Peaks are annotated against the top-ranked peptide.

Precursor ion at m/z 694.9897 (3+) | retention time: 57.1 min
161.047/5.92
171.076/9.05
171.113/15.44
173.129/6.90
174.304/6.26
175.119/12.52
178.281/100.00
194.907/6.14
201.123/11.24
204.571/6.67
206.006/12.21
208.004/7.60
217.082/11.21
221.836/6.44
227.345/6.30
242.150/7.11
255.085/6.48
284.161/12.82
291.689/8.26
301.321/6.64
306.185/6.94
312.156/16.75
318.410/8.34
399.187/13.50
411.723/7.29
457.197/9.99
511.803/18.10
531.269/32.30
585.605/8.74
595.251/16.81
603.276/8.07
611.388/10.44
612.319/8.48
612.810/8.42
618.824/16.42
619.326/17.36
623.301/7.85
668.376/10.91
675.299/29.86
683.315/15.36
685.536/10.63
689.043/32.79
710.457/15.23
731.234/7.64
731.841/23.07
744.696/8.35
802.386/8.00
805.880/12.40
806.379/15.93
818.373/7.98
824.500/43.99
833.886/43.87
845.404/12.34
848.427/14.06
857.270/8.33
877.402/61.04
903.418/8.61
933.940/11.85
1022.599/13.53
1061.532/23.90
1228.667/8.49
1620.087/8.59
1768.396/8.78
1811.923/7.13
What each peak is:
175.12  y1
595.25  y5
675.30  y11^2
731.84  y12^2
833.89  y14^2
877.40  y15^2
933.94  y16^2
217.08  b2
845.40  y15-CH4SO^2
312.16  b3-H2O
399.19  b4-H2O
603.28  b6-H2O
Assignment: ESISGFINQHDFLSAM[+15.9949]DR
How sure: good
Formula: C89H135N25O31S | Calculated monoisotopic mass: 2081.9477 Da | Error: -0.2 ppm | Cleavages seen: 7 of 17 | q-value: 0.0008 | Source protein: Uncharacterized protein YccF (yccF, O34478) | Stretches of unproven order: E1-S2, G5-F6, N8-L13, S14-D17

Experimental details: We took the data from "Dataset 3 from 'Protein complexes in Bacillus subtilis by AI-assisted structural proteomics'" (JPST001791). Biological source: Bacillus subtilis subsp. subtilis str. 168. The sample: strain: 168; material: cells, soluble proteome; treatment: in-cell crosslinking with DSSO; extract: crosslinked peptides enriched by cation exchange and size exclusion chromatography. Proteolysis was carried out with trypsin. Instrument = Orbitrap Fusion Lumos.